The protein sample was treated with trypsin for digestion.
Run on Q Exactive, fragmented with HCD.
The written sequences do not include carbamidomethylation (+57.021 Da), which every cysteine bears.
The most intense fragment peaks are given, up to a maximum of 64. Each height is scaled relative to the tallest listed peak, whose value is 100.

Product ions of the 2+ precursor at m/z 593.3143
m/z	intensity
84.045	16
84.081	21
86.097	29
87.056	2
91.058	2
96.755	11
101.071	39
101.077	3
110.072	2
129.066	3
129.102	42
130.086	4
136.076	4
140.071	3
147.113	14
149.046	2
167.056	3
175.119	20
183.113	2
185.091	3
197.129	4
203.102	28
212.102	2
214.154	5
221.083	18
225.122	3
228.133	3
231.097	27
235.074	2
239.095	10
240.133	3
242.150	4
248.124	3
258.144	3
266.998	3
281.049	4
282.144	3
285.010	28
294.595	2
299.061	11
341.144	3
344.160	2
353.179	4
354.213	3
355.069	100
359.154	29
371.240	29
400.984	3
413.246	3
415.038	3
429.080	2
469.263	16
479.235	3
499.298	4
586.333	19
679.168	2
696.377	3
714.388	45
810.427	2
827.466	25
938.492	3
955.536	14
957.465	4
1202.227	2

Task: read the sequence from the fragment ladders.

Given a precursor m/z of 593.3143 and a charge of 2+, the neutral mass equals 1184.614 Da.

y series, read from the C-terminus, starting from water plus a proton (19.018):
y1 175.119: +156.101 = R
y3 371.240: +196.121 = a mass that would fit P + V
y4 499.298: +128.058 = Q
y5 586.333: +87.035 = S
y6 714.388: +128.055 = Q
y7 827.466: +113.078 = L/I
y8 955.536: +128.070 = Q
From the last y ion up to MH+: 230.09 = a mass that would fit E + T

In the b series, reading runs from the N-terminus and begins at a proton (1.007):
b2 231.097: +230.090 = a mass that would fit E + T, or M + V
b3 359.154: +128.057 = Q

Combined: <gap 230.090>QLQSQ<gap 196.121>R. These steps give only the mass of each gap. L is written for L/I.

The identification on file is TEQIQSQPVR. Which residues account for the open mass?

TE accounts for the 230.090 gap (calc. 230.090).
PV accounts for the 196.121 gap (calc. 196.121).
Its calculated mass is 1184.615 Da, and the precursor gives 1184.614.

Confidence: confident
Interpreted peaks:
mz,ion
175.119,y1 +R
371.240,y3 +PV
499.298,y4 +Q
586.333,y5 +S
714.388,y6 +Q
827.466,y7 +I
955.536,y8 +Q
231.097,b2 +TE
359.154,b3 +Q
354.213,y3-NH3
696.377,y6-H2O
938.492,y8-NH3
469.263,y8-H2O²⁺
341.144,b3-H2O
203.102,a2
197.129,int PV
214.154,int QI-CO
242.150,int QI
84.045,E-H2O immonium
86.097,L/I immonium
101.071,Q immonium